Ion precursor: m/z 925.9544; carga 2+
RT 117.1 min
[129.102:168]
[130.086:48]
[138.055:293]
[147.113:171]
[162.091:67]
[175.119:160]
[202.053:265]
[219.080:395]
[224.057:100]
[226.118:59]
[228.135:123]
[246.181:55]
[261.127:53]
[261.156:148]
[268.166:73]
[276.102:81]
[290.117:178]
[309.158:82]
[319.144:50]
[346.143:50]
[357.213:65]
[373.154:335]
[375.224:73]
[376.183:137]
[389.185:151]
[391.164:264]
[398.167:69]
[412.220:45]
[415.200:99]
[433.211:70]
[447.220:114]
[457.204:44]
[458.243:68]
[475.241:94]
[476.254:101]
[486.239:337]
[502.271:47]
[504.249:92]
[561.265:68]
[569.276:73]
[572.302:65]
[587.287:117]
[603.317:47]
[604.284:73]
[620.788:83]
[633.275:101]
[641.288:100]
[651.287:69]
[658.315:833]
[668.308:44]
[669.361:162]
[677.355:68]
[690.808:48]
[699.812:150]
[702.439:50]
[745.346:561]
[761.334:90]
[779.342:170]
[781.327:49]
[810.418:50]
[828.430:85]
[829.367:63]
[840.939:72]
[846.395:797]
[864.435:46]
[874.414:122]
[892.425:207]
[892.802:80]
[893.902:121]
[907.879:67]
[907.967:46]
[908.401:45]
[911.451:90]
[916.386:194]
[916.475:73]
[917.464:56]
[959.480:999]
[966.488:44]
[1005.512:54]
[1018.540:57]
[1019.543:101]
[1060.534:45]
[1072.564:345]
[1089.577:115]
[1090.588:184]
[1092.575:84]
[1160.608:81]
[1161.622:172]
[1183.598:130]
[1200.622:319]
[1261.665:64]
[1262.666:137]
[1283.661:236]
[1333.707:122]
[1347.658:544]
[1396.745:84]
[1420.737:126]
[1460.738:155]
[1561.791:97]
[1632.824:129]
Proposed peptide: AM[+15.9949]ATIM[+15.9949]QIITSPNADNK (confidence 0.99)
Monoisotopic mass: 1849.8914 Da
Mass error: +1.5 ppm
Source protein: GH01576p (msk, Q86NK4)
Organism: Drosophila melanogaster
Observed mass: 1849.894 Da
Order not fixed by the main ion series: A1-M2
Peaks accounted for: 129.102 -> y(1)-H2O, 130.086 -> y(1)-NH3, 147.113 -> y(1), 219.080 -> b(2), 226.118 -> b(3)-CH4SO, 261.127 -> int. IM[+15.9949], 261.156 -> y(2), 276.102 -> int. M[+15.9949]Q, 290.117 -> b(3), 373.154 -> b(4)-H2O, 376.183 -> y(3), 389.185 -> int. IM[+15.9949]Q, 391.164 -> b(4), 398.167 -> int. PNAD, 433.211 -> int. M[+15.9949]ATI, 447.220 -> y(4), 476.254 -> a(5), 486.239 -> b(5)-H2O, 502.271 -> int. IM[+15.9949]QI, 504.249 -> b(5), 561.265 -> y(5), 587.287 -> b(6)-CH4SO, 633.275 -> b(6)-H2O, 641.288 -> y(6)-NH3, 651.287 -> b(6), 658.315 -> y(6), 745.346 -> y(7), 761.334 -> b(7)-H2O, 779.342 -> b(7), 828.430 -> b(8)-CH4SO, 829.367 -> y(8)-NH3, 846.395 -> y(8), 864.435 -> a(8), 874.414 -> b(8)-H2O, 892.425 -> b(8), 959.480 -> y(9), 1005.512 -> b(9), 1072.564 -> y(10), 1183.598 -> y(11)-NH3, 1200.622 -> y(11), 1283.661 -> y(12)-CH4SO, 1347.658 -> y(12), 1396.745 -> y(13)-CH4SO, 1460.738 -> y(13), 1561.791 -> y(14), 1632.824 -> y(15)

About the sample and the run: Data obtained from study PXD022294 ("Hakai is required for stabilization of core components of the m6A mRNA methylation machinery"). Sample: Drosophila melanogaster. Recorded for this sample: strain: S2R+; material: cells; genotype: control knockdown (lacZ dsRNA). The protein sample was treated with trypsin for digestion. MS instrument: Q Exactive Plus | fragmentation: HCD.